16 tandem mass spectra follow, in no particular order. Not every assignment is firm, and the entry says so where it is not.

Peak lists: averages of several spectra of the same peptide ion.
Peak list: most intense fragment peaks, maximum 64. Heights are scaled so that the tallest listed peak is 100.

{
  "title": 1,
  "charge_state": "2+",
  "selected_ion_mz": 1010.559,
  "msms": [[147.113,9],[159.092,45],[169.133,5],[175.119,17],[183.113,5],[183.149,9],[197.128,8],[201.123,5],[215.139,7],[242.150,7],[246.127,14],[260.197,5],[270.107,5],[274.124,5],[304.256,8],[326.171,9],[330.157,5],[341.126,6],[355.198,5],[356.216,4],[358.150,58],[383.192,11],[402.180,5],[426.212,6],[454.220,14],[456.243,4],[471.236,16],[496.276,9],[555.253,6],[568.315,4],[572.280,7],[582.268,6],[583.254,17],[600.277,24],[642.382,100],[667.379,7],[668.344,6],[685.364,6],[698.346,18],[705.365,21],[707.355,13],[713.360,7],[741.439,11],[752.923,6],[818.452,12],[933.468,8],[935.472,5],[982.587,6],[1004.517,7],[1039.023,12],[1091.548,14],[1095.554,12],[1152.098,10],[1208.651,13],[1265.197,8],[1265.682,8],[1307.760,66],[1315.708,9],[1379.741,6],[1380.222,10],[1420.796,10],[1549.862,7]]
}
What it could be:
  NGWLEIPIDQLVPGDIIK	0.99
Assignments: {"y1": 147.113, "imm W": 159.092, "internal VP-CO": 169.133, "internal VP": 197.128, "internal QL": 242.150, "y2": 260.197, "internal PGD": 270.107, "internal PID": 326.171, "a3": 330.157, "b3-NH3": 341.126, "internal LEI": 356.216, "b3": 358.150, "internal PGDI": 383.192, "internal DQLV": 456.243, "b4": 471.236, "internal PGDII": 496.276, "a5": 572.280, "b5-H2O": 582.268, "b5-NH3": 583.254, "b5": 600.277, "y6": 642.382, "a6": 685.364, "b6": 713.360, "y7": 741.439, "y9": 982.587, "y12": 1307.760, "y14": 1549.862}

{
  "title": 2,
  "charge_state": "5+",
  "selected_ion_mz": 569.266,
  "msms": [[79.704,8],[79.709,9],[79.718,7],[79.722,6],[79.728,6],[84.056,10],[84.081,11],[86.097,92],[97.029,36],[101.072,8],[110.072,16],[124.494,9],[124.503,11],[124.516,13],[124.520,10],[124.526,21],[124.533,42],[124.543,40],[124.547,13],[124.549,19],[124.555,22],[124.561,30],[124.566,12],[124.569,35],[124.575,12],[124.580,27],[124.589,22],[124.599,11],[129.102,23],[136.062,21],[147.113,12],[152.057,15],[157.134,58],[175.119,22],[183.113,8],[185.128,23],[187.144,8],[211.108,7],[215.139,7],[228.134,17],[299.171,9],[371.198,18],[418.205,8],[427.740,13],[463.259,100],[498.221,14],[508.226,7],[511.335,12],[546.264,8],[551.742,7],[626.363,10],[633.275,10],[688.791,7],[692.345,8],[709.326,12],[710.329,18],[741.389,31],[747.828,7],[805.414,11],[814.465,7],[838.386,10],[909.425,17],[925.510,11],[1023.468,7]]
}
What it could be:
  N[Deamidated]AIDVVDPMM[Oxidation]AEFQKIN[Deamidated]AQYQGADR	0.30
  N[Deamidated]AIDVVDPM[Oxidation]MAEFQKIN[Deamidated]AQYQGADR	0.25
Assignments under the best match: {"imm K-NH3": 84.081, "imm L/I": 86.097, "imm Q": 101.072, "y1": 175.119, "y4": 418.205, "y5": 546.264, "y6": 709.326, "b7-H2O": 710.329}

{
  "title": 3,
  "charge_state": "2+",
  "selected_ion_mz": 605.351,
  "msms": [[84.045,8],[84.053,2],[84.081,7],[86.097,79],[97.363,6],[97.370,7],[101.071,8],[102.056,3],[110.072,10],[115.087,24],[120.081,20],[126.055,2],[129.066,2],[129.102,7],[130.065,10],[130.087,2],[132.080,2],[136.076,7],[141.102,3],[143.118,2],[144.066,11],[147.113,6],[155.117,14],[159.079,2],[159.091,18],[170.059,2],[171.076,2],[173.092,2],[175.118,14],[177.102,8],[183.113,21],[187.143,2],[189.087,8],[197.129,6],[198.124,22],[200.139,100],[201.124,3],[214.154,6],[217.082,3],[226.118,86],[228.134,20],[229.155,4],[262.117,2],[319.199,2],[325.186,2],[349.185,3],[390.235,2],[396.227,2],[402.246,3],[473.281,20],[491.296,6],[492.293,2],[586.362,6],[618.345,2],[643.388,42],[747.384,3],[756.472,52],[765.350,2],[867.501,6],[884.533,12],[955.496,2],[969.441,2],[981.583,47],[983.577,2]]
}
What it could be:
  N[Deamidated]LPQLGIANLR	0.99
Assignments: {"imm Q-NH3": 84.045, "imm L/I": 86.097, "imm Q": 101.071, "y1": 175.118, "a2": 201.124, "internal PQLG": 396.227, "y3": 402.246, "y4": 473.281, "y9++": 491.296, "y5": 586.362, "y6": 643.388, "y7": 756.472, "y8-NH3": 867.501, "y8": 884.533, "y9": 981.583}

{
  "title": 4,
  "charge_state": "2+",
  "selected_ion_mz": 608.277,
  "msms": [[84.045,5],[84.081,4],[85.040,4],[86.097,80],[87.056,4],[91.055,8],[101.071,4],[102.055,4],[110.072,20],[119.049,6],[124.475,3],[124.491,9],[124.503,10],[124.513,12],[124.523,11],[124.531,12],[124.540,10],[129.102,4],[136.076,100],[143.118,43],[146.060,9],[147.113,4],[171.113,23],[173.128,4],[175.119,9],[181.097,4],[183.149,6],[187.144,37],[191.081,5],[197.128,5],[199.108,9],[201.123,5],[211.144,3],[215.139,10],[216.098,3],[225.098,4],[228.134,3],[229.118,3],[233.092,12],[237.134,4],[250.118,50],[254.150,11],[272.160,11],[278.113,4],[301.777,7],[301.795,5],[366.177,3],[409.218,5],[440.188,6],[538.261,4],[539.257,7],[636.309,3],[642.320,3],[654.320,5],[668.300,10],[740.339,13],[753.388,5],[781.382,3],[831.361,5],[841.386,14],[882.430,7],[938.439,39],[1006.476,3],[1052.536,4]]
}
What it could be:
  NYPTMAEAYR	0.99
Assignments: {"imm E-H2O": 84.045, "a1": 87.056, "imm E": 102.055, "imm Y": 136.076, "y1": 175.119, "a2": 250.118, "b2": 278.113, "y3": 409.218, "y4": 538.261, "y6": 740.339, "y7": 841.386, "y8": 938.439}

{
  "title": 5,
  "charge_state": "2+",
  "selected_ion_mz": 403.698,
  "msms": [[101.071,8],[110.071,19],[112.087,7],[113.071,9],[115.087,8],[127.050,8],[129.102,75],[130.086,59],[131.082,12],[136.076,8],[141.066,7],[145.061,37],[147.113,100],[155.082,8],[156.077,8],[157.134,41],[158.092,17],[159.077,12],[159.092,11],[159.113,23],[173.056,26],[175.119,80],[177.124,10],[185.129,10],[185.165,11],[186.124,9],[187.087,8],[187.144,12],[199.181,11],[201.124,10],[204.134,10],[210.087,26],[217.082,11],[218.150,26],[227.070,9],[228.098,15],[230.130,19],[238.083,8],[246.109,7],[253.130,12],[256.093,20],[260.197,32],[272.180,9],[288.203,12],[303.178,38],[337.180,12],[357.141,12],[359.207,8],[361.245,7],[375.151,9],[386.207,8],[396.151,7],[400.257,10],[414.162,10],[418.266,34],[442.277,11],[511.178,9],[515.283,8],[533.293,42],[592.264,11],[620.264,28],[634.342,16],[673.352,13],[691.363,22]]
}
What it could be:
  N[Deamidated]GTDGTIK	0.99
Assignments: {"y1-H2O": 129.102, "y1-NH3": 130.086, "a2": 145.061, "y1": 147.113, "b2": 173.056, "y4-NH3++": 201.124, "a3": 246.109, "b3-H2O": 256.093, "y2": 260.197, "y7-H2O++": 337.180, "y3": 361.245, "internal TDGT": 375.151, "y4-H2O": 400.257, "y4": 418.266, "y5-H2O": 515.283, "y5": 533.293, "y6": 634.342, "y7-H2O": 673.352, "y7": 691.363}

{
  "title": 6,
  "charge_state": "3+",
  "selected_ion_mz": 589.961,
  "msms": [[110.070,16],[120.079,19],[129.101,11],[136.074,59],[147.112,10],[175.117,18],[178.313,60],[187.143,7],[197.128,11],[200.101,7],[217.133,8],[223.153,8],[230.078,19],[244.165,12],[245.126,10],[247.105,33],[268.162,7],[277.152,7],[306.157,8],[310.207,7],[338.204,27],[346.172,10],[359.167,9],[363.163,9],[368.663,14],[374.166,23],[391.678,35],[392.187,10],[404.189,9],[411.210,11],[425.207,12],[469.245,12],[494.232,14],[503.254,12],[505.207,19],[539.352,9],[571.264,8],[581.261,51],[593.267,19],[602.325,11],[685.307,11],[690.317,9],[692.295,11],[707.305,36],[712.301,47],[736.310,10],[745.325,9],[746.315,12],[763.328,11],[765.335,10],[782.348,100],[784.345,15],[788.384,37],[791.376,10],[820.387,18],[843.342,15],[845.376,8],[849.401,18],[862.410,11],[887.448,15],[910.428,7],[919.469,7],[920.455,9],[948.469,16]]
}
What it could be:
  PDTVHEGIVINSAEMR	0.90
Assignments: {"imm H": 110.070, "y1": 175.117, "y2": 306.157, "b7++": 368.663, "b8++": 425.207, "y5": 593.267, "y6": 707.305, "b7": 736.310, "y7": 820.387, "b8": 849.401, "y8": 919.469, "b9": 948.469}

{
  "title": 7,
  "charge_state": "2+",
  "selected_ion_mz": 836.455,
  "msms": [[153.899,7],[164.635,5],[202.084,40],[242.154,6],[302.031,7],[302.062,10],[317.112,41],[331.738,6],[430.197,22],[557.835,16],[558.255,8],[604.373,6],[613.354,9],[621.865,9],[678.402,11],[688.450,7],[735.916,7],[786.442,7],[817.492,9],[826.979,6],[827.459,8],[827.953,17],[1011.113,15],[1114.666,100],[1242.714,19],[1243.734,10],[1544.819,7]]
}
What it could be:
  NSDIQPTVESLKGKR	0.90
Assignments: {"b2": 202.084, "internal IQ": 242.154, "b3": 317.112, "b4": 430.197, "y10++": 557.835, "b5": 558.255, "y11-NH3++": 613.354, "y11++": 621.865, "y12++": 678.402, "y6": 688.450, "y13++": 735.916, "y7": 817.492, "precursor-H2O++": 827.459, "precursor-NH3++": 827.953, "y10": 1114.666, "y11": 1242.714, "y11 13C": 1243.734}

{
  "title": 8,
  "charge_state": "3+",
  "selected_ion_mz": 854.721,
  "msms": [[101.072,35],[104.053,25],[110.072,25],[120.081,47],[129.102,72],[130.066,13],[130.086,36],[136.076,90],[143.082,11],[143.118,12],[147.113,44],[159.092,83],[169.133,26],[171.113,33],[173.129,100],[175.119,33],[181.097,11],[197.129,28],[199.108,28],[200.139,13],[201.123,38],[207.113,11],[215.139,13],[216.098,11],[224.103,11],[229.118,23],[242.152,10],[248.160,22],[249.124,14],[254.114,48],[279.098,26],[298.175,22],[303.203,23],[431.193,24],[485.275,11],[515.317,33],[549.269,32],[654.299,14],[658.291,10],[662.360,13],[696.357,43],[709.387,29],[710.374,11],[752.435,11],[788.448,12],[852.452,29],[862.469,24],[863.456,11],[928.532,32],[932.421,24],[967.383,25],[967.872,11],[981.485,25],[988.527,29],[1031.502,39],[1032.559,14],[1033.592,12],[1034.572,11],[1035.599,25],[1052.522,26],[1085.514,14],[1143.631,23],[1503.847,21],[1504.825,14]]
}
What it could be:
  NSQTGN[Deamidated]WQAYDMIAEGVSM[Oxidation]ITTK	0.75
  N[Deamidated]SQTGNWQAYDMIAEGVSM[Oxidation]ITTK	0.10
Assignments under the best match: {"imm Q": 101.072, "imm M": 104.053, "y1-H2O": 129.102, "y1-NH3": 130.086, "imm Y": 136.076, "y1": 147.113, "imm W": 159.092, "y2": 248.160, "b4": 431.193, "y6": 696.357, "y8-CH4SO": 788.448, "y8": 852.452, "y9": 981.485, "y10-CH4SO": 988.527, "y10": 1052.522}

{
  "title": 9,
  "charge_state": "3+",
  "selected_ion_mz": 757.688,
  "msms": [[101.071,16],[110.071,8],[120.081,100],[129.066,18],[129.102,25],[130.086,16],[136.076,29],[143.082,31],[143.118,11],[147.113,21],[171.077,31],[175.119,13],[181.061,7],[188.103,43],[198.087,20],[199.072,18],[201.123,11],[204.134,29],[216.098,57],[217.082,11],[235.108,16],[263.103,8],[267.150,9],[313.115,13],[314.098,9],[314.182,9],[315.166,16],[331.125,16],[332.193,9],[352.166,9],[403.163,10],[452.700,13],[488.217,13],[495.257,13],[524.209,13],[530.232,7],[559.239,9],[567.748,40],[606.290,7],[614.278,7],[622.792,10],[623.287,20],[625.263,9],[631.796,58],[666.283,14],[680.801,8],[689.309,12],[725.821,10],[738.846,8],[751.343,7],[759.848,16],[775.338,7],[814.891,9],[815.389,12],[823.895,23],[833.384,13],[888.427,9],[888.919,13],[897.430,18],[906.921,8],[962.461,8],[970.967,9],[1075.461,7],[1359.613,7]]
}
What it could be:
  NTDFFGLVDGLNFAVQYQGK plus a potassium ion in place of a proton (+37.956 Da), site not determined	0.99
Assignments: {"imm Q": 101.071, "imm F": 120.081, "y1-H2O": 129.102, "y1-NH3": 130.086, "imm Y": 136.076, "y1": 147.113, "a2": 188.103, "b2-H2O": 198.087, "b2-NH3": 199.072, "y2": 204.134, "b2": 216.098, "internal TD": 217.082, "internal DF-CO": 235.108, "internal DF": 263.103, "b3-H2O": 313.115, "b3-NH3": 314.098, "y3-H2O": 314.182, "y3-NH3": 315.166, "b3": 331.125, "y3": 332.193, "internal FFG": 352.166, "y4": 495.257, "y5-NH3": 606.290, "b5": 625.263, "y12-NH3++": 680.801, "y12++": 689.309, "y13++": 738.846, "y15-H2O++": 814.891, "y15-NH3++": 815.389, "y15++": 823.895, "y16-H2O++": 888.427, "y16-NH3++": 888.919, "y16++": 897.430, "y17-NH3++": 962.461, "y17++": 970.967, "y12-H2O": 1359.613}

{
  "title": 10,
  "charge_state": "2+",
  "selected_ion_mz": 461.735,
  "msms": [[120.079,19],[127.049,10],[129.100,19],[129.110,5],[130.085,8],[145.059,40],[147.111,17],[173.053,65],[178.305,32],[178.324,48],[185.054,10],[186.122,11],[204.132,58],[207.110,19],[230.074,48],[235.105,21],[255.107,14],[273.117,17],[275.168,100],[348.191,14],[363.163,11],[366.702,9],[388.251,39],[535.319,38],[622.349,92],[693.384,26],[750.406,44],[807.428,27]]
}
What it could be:
  N[Deamidated]GGASFIAGK	0.99
Assignments: {"imm F": 120.079, "y1-H2O": 129.100, "y1-NH3": 130.085, "a2": 145.059, "y1": 147.111, "b2": 173.053, "y2-H2O": 186.122, "y2": 204.132, "internal SF-CO": 207.110, "b3": 230.074, "internal SF": 235.105, "internal GGAS": 273.117, "y3": 275.168, "internal SFI": 348.191, "internal GASF": 363.163, "y8-H2O++": 366.702, "y4": 388.251, "y5": 535.319, "y6": 622.349, "y7": 693.384, "y8": 750.406, "y9": 807.428}

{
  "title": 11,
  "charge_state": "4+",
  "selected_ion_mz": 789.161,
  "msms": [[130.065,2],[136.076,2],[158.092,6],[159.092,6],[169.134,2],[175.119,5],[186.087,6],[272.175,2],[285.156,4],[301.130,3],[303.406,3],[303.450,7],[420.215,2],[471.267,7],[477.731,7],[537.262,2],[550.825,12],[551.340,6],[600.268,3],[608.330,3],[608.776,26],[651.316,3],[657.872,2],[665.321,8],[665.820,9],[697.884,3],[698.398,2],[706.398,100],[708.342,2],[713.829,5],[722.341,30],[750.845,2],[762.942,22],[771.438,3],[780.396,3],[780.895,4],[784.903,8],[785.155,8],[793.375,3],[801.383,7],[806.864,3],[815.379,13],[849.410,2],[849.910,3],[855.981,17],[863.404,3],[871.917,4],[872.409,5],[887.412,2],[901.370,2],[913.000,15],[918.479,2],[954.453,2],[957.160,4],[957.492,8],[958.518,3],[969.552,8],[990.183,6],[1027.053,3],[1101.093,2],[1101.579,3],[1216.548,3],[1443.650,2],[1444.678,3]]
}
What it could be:
  NAVFRHNDFDLNWIPVDSIERIEVVR	0.99
Assignments: {"a2": 158.092, "imm W": 159.092, "y1": 175.119, "b2": 186.087, "b3": 285.156, "internal NW": 301.130, "b7++": 420.215, "y12+++": 471.267, "b8++": 477.731, "y9++": 550.825, "b10-NH3++": 600.268, "y10++": 608.330, "b10++": 608.776, "y11++": 657.872, "b11++": 665.321, "b11++ 13C": 665.820, "y12-NH3++": 697.884, "y12-NH3++ 13C": 698.398, "y12++": 706.398, "b12-NH3++": 713.829, "b12++": 722.341, "y13++": 762.942, "precursor-NH3++++": 784.903, "precursor-NH3++++ 13C": 785.155, "b13-NH3++": 806.864, "b13++": 815.379, "y14++": 855.981, "b14-NH3++": 863.404, "b14++": 871.917, "b14++ 13C": 872.409, "y15++": 913.000, "b8": 954.453, "y23+++": 957.160, "y23+++ 13C": 957.492, "y16++": 969.552, "y24+++": 990.183, "y17++": 1027.053, "b10": 1216.548}

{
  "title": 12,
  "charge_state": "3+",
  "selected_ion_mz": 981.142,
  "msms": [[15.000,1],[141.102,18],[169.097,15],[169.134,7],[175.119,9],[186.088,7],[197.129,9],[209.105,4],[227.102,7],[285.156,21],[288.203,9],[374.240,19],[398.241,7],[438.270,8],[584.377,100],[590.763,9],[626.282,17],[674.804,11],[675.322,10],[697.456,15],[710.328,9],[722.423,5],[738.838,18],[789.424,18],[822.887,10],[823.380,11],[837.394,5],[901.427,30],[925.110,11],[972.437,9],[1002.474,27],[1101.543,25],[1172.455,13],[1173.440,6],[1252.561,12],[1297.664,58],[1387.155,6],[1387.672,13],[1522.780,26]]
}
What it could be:
  PAPEGATTHWYHAPQPVVTPEEEELR	0.90
Assignments: {"a2": 141.102, "b2": 169.097, "internal PV-CO": 169.134, "y1": 175.119, "internal PV": 197.129, "internal HA": 209.105, "internal PE": 227.102, "y2": 288.203, "b12++": 674.804, "b13++": 710.328, "b15++": 822.887, "b15++ 13C": 823.380, "y7": 901.427, "y24+++": 925.110, "y8": 1002.474, "y9": 1101.543, "y11": 1297.664, "y24++": 1387.155, "y24++ 13C": 1387.672, "y13": 1522.780}

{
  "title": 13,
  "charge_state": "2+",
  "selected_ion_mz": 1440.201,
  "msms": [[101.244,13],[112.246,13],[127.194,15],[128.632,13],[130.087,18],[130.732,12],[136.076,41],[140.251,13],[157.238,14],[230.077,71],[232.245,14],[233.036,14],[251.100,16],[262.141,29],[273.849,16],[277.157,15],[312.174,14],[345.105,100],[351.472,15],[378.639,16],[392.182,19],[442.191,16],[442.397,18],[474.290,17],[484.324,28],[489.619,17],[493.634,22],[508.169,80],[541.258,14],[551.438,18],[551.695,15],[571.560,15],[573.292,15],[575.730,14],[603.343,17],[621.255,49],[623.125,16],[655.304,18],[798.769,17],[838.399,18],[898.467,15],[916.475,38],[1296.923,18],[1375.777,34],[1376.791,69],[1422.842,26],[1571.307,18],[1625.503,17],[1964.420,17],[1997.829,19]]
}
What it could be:
  NDDYLILDAVNNQVYVNPTN[Deamidated]EVIDK	0.90
Assignments: {"y1-NH3": 130.087, "imm Y": 136.076, "b2": 230.077, "y2": 262.141, "b3": 345.105, "internal DYL": 392.182, "y4": 474.290, "b4": 508.169, "y5": 603.343, "b5": 621.255, "y8-H2O": 898.467, "y8": 916.475}

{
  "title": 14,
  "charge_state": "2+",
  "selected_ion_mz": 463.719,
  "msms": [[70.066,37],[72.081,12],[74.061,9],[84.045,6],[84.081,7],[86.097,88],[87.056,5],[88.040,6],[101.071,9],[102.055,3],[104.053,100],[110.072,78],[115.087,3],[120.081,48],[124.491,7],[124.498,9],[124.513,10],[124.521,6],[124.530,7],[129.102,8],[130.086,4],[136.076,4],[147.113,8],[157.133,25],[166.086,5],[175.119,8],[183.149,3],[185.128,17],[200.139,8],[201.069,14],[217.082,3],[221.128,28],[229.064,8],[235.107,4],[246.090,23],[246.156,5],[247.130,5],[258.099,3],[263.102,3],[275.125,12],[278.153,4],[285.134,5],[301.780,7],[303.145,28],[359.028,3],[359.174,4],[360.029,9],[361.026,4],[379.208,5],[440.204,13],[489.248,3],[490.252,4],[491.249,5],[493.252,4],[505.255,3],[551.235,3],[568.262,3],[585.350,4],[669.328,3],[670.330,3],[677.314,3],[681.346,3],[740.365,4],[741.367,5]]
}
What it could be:
  MNLQHHF	0.99
Assignments: {"imm Q-NH3": 84.045, "imm L/I": 86.097, "imm N": 87.056, "imm Q": 101.071, "imm M": 104.053, "imm H": 110.072, "imm F": 120.081, "y1": 166.086, "b2-NH3": 229.064, "b2": 246.090, "internal HH-CO": 247.130, "internal HH": 275.125, "y2-H2O": 285.134, "y2": 303.145, "b3": 359.174, "internal LQH": 379.208, "y3": 440.204, "internal NLQH": 493.252, "y4-NH3": 551.235, "y4": 568.262, "y5": 681.346}

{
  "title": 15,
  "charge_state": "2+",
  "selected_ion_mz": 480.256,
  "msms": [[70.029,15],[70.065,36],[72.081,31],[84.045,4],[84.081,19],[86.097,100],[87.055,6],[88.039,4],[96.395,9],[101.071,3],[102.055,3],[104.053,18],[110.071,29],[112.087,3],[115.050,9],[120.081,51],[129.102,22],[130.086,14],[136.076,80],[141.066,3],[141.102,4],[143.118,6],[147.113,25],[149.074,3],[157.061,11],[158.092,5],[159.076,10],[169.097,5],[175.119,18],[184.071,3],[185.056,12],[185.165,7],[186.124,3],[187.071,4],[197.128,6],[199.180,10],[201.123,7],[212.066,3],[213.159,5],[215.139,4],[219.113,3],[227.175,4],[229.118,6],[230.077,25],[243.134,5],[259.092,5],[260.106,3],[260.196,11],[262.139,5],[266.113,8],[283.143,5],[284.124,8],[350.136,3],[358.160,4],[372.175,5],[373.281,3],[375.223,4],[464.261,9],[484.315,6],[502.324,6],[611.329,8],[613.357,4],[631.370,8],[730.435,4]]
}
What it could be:
  NN[Deamidated]VEELLK	0.80
  N[Deamidated]NVEELLK	0.20
Assignments under the best match: {"imm V": 72.081, "imm E-H2O": 84.045, "imm K-NH3": 84.081, "imm L/I": 86.097, "a1": 87.055, "imm E": 102.055, "y1-H2O": 129.102, "y1-NH3": 130.086, "y1": 147.113, "b2-H2O": 212.066, "b2": 230.077, "y2": 260.196, "internal VEE": 358.160, "internal EEL": 372.175, "y3": 373.281, "y4-H2O": 484.315, "y4": 502.324, "y5-H2O": 613.357, "y5": 631.370, "y6": 730.435}

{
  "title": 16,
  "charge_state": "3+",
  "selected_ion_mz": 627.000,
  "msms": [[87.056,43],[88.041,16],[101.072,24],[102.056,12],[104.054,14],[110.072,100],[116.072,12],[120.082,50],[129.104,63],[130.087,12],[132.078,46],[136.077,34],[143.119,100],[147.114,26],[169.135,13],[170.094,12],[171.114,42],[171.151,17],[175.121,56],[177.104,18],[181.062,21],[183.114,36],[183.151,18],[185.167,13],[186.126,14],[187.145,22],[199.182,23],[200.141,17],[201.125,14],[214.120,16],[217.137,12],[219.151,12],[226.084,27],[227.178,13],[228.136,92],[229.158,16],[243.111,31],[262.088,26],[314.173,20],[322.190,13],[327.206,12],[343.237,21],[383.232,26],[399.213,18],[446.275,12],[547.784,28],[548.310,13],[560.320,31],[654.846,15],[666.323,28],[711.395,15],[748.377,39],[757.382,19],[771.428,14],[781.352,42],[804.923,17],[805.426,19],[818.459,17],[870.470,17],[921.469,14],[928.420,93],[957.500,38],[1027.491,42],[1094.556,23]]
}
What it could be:
  N[Deamidated]QTLLTLHSLNMLHSR	0.99
Assignments: {"imm N": 87.056, "a1": 88.041, "imm Q": 101.072, "imm M": 104.054, "imm H": 110.072, "y1": 175.121, "b2-H2O": 226.084, "y3": 399.213, "y9++": 547.784, "y11++": 654.846, "y12++": 711.395, "y6": 757.382, "y14++": 818.459, "y7": 870.470, "y8": 957.500, "y9": 1094.556}

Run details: In terms of species, the sample is from Escherichia coli. Tandem mass spectra were obtained by HCD.